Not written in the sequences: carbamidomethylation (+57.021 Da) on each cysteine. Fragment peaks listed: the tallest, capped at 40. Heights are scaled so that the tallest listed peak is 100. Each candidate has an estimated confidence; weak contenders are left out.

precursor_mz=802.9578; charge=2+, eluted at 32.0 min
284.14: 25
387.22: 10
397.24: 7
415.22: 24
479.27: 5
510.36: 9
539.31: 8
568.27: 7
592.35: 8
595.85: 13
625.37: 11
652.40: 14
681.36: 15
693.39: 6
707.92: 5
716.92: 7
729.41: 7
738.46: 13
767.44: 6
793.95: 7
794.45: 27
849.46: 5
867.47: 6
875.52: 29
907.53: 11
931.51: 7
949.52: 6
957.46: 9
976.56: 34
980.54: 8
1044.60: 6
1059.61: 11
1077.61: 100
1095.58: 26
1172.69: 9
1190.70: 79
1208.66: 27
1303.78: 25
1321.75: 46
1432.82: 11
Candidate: ATEIITTHIDILHK (prob. 99%)
Mods: none | Monoisotopic mass: 1603.8934 Da | Error: +4.8 ppm | Intensity explained: 82% | Bonds covered: 12 of 13
Peak labels:
284.14: 25 [?]
387.22: 10 [a4]
397.24: 7 [?]
415.22: 24 [b4]
479.27: 5 [internal-HIDI]
510.36: 9 [?]
539.31: 8 [y9^2+]
568.27: 7 [?]
592.35: 8 [?]
595.85: 13 [y10^2+]
625.37: 11 [y5]
652.40: 14 [y11^2+]
681.36: 15 [?]
693.39: 6 [?]
707.92: 5 [y12-18^2+]
716.92: 7 [y12^2+]
729.41: 7 [?]
738.46: 13 [y6]
767.44: 6 [y13^2+]
793.95: 7 [precursor-18^2+]
794.45: 27 [precursor-17^2+]
849.46: 5 [b8-18]
867.47: 6 [b8]
875.52: 29 [y7]
907.53: 11 [?]
931.51: 7 [?]
949.52: 6 [?]
957.46: 9 [?]
976.56: 34 [y8]
980.54: 8 [b9]
1044.60: 6 [?]
1059.61: 11 [y9-18]
1077.61: 100 [y9]
1095.58: 26 [b10]
1172.69: 9 [y10-18]
1190.70: 79 [y10]
1208.66: 27 [b11]
1303.78: 25 [y11]
1321.75: 46 [b12]
1432.82: 11 [y12]

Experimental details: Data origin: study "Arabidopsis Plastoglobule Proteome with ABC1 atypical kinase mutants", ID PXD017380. Sample: Arabidopsis thaliana. Recorded for this sample: strain: Col-0; time: 2.5 weeks growth; medium: soil, 16 hour photoperiod. The peptides come from proteins digested with trypsin. Acquisition instrument: Q Exactive.